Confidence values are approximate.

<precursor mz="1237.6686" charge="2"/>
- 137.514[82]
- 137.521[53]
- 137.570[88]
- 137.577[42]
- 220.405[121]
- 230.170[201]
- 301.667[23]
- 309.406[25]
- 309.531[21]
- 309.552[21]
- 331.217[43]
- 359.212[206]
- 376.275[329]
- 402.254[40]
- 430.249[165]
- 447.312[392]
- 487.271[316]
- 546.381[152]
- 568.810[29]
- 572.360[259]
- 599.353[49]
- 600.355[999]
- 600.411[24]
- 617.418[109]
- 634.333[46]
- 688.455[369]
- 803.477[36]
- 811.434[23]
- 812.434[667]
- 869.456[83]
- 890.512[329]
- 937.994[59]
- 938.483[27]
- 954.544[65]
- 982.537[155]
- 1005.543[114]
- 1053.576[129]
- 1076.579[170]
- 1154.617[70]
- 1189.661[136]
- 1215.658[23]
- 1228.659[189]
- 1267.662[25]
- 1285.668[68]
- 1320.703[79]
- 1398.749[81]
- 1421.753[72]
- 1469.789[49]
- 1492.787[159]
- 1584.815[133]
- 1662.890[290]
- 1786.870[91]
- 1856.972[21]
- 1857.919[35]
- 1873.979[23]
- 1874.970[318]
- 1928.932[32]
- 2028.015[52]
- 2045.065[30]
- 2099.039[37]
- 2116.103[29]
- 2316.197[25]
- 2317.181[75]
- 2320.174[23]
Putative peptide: [+229.1629]-EAGLPDGIATMLADSDAAVAK[+229.1629]
Probability: 99%
Mods: a TMT 6/10/11-plex tag on the N-terminus and a TMT 6/10/11-plex tag on K21
Elemental formula: C101[13C]8H182N24[15N]2O36S
Mass error: +3.5 ppm
Explained intensity: 90%
Bonds covered: 19 of 20
Explained peaks: 600.36 b(4), 812.43 b(6), 447.31 y(2), 688.46 y(5), 890.51 y(7), 376.28 y(1), 1874.97 y(17), 487.27 b(3), 1662.89 y(15), 572.36 a(4), 359.21 b(1), 230.17 whole tag, 1228.66 prec-H2O²⁺, 1076.58 y(9), 430.25 b(2), 1492.79 y(13), 982.54 b(8), 546.38 y(3), 1189.66 y(10), 1584.82 b(14), 1053.58 b(9), 1005.54 y(8), 617.42 y(4), 1786.87 b(16), 869.46 b(7), 1398.75 b(12), 1320.70 y(11), 1421.75 y(12), 1154.62 b(10), 1285.67 b(11), 954.54 a(8), 937.99 y(17)²⁺, 2028.02 b(19), 1469.79 b(13), 331.22 a(1), 402.25 a(2), 2099.04 b(20), 803.48 y(6), 1857.92 b(17), 1928.93 b(18), 2045.07 y(19), 2116.10 y(20), 1267.66 b(11)-H2O, 1856.97 y(17)-H2O

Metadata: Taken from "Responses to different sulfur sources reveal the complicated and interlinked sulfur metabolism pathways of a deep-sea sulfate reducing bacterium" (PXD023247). Organism of origin: Oceanidesulfovibrio marinus. Recorded for this sample: run type: fraction series; strain: CS1; material: cells. Enzyme: trypsin. Instrument used: Q Exactive Plus. Fragmentation used: HCD.